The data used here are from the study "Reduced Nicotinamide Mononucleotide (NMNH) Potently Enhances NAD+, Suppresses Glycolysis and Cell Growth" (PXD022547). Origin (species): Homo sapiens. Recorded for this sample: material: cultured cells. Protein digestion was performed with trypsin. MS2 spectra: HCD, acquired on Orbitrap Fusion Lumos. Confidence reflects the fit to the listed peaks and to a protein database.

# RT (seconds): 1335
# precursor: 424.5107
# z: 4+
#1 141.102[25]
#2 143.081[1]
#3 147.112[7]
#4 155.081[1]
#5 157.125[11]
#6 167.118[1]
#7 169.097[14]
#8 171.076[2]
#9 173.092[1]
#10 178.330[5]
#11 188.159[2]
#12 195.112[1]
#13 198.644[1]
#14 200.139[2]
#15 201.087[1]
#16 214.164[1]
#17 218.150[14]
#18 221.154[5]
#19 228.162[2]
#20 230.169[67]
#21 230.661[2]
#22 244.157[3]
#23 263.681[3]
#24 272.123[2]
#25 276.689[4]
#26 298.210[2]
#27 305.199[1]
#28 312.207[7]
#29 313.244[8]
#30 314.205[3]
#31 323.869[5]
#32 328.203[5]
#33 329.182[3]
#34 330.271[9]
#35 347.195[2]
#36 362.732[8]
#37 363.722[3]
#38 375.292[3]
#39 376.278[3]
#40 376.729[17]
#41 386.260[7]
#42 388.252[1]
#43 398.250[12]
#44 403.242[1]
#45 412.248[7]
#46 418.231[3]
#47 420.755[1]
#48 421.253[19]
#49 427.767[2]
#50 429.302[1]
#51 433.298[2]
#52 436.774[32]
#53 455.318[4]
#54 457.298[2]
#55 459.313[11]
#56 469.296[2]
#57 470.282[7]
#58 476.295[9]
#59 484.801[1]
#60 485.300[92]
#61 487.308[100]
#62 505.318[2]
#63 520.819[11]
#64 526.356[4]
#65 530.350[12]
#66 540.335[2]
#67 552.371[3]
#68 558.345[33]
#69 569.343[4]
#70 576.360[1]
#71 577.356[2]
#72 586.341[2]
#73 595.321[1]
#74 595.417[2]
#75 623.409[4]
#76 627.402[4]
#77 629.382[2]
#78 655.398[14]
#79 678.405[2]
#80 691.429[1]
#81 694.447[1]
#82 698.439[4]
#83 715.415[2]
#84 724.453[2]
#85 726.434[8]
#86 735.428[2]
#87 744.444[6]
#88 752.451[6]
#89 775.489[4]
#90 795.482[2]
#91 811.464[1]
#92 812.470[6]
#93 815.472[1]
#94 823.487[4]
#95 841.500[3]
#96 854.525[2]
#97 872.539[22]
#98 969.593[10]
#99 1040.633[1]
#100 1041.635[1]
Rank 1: (+229.16)-TGAVPALIRQNGIR
Posterior probability: 50%
Runners-up: (+229.16)-TGVAPALIRQNGIR, probability 10%; anything else, probability 40%
Observed mass: 1694.014 Da
Fragment assignments (top candidate): 969.593 is y8+; 485.300 is y8++; 323.869 is y8+++; 1040.633 is y9+; 520.819 is y9++; 569.343 is y10++; 558.345 is b4+; 655.398 is b5+; 726.434 is b6+; 540.335 is b4-H2O+; 752.451 is b13-NH3++; 530.350 is a4+; 627.402 is a5+; 698.439 is a6+; 298.210 is int(ALI); 398.250 is int(IRQ); 230.169 is cleaved tag; 1041.635 is y9+ isotope